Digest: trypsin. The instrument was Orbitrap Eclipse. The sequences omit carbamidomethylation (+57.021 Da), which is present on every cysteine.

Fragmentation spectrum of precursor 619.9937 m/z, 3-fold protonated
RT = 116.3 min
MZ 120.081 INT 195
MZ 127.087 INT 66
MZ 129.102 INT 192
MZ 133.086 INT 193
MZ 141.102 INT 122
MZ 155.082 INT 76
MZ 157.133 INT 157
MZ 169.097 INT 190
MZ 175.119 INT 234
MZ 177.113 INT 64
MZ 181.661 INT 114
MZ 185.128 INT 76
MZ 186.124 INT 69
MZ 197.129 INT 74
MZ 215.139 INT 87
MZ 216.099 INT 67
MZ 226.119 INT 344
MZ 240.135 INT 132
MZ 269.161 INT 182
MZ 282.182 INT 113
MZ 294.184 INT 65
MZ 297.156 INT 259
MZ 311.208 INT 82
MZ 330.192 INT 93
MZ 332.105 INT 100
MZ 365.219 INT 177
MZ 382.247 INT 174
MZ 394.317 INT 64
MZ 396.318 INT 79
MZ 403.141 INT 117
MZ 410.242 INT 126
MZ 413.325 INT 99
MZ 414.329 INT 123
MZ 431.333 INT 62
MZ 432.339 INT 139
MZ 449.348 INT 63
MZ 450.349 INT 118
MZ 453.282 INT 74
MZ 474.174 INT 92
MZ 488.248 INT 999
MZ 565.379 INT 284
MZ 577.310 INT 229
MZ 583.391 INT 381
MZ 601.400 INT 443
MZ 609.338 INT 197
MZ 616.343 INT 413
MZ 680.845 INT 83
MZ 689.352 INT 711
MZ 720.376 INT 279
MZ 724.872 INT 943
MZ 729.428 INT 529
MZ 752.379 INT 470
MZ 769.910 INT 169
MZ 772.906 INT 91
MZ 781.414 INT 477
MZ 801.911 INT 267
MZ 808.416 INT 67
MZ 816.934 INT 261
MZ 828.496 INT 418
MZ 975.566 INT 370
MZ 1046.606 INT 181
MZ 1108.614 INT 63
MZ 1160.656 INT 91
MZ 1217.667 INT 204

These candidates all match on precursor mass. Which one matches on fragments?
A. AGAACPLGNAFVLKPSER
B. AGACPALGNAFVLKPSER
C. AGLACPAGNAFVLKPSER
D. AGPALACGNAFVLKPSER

D, that is, AGPALACGNAFVLKPSER. Matched b and y ions per candidate: 11 for A, 11 for B, 11 for C and 18 for D.

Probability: 0.99
Identified fragments:
- immonium F, 120.081
- GP-CO internal, 127.087
- PA-CO internal, 141.102
- GP internal, 155.082
- AL-CO internal, 157.133
- PA internal, 169.097
- y1, 175.119
- AL internal, 185.128
- b3, 226.119
- a4, 269.161
- PAL internal, 282.182
- b4, 297.156
- CGN internal, 332.105
- y6++, 365.219
- a5, 382.247
- ACGN internal, 403.141
- b5, 410.242
- y4, 488.248
- y16+++, 577.310
- y11++, 609.338
- y5, 616.343
- y12-NH3++, 680.845
- y12++, 689.352
- y13++, 724.872
- y6, 729.428
- y14-NH3++, 772.906
- y14++, 781.414
- y15-NH3++, 808.416
- y15++, 816.934
- y7, 828.496
- y8, 975.566
- y9, 1046.606
- y10, 1160.656
- y11, 1217.667